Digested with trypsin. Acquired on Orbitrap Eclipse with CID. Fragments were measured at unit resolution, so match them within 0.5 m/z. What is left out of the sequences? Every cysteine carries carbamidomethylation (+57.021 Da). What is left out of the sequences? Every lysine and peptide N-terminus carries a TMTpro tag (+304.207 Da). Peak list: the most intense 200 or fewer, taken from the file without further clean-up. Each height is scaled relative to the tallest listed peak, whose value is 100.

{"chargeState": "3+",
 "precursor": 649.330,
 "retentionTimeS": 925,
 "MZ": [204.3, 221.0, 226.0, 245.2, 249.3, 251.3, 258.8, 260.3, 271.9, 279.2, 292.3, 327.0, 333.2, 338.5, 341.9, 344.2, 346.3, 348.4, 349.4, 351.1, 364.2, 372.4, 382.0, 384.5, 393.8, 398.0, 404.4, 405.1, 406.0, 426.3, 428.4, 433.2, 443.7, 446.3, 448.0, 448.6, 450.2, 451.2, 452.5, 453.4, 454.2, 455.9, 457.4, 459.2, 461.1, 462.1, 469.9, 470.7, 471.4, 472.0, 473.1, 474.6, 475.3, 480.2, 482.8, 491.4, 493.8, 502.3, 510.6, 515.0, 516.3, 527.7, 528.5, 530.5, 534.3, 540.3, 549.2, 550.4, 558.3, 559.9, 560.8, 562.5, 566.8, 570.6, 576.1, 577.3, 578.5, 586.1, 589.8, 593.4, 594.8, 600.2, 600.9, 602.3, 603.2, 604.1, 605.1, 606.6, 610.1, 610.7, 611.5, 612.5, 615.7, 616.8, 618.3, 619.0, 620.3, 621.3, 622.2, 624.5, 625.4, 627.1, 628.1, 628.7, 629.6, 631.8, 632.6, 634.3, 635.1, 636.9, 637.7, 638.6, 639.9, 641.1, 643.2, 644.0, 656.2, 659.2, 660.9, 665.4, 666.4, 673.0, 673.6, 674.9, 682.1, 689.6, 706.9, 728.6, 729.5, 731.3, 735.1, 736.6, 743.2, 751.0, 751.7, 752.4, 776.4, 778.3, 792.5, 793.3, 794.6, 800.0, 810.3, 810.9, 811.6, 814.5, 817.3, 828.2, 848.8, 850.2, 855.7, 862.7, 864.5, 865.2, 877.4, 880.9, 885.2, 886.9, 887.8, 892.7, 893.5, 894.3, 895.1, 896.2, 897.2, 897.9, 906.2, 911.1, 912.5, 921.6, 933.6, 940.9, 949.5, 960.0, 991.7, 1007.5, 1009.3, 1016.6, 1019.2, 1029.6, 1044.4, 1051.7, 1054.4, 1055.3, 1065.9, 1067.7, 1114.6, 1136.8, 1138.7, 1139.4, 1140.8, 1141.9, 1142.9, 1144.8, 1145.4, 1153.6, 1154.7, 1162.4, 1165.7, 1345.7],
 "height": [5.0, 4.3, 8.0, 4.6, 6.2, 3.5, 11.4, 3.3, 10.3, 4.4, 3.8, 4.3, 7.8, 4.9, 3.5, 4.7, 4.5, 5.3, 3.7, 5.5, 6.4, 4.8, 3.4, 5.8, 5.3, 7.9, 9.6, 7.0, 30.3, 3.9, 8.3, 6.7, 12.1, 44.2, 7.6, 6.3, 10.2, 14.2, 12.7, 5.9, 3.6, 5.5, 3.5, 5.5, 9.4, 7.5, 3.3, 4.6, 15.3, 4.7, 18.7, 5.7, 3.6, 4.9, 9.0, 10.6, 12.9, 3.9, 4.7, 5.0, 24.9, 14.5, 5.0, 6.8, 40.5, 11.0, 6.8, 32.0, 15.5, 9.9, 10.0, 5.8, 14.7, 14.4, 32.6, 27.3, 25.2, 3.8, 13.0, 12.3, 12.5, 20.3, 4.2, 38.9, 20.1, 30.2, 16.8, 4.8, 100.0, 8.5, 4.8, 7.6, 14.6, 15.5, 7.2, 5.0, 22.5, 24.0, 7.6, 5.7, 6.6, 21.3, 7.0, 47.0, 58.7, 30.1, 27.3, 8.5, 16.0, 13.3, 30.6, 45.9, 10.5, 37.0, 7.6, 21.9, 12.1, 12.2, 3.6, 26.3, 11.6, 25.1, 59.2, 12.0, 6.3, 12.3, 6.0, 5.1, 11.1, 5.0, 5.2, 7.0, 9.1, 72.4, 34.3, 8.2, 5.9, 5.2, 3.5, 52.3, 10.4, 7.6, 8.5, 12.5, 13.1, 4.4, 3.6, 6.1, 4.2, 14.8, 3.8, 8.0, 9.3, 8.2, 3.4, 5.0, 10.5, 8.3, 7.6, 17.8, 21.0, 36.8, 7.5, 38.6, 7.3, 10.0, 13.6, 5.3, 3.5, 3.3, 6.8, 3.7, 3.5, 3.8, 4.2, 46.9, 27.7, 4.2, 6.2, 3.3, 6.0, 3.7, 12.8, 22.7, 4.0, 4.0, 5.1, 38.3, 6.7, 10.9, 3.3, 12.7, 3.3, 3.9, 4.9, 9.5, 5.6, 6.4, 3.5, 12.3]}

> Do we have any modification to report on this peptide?
No, none.

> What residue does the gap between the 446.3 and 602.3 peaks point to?
A difference of 156.0 is observed; it matches arginine (R), residue mass 156.1.

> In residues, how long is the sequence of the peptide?
The peptide has 14 residues.

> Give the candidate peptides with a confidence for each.
QTMQVDEHARPQTT
Chance of being right: 99%

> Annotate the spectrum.
221.0: y2, 446.3: y4, 602.3: y5, 810.3: y7, 406.0: y7 2+, 1054.4: y9, 527.7: y9 2+, 1153.6: y10, 641.1: y11 2+, 433.2: b1, 534.3: b2, 665.4: b3, 793.3: b4, 1007.5: b6, 637.7: b8 2+, 673.0: b9 2+, 751.0: b10 2+, 576.1: b12 3+, 516.3: b2-H2O, 603.2: y5 M+1, 666.4: b3 M+1, 1154.7: y10 M+1

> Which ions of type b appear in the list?
b1, b2, b3, b4, b6, b8, b9, b10 and b12.

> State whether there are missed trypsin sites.
No missed cleavages.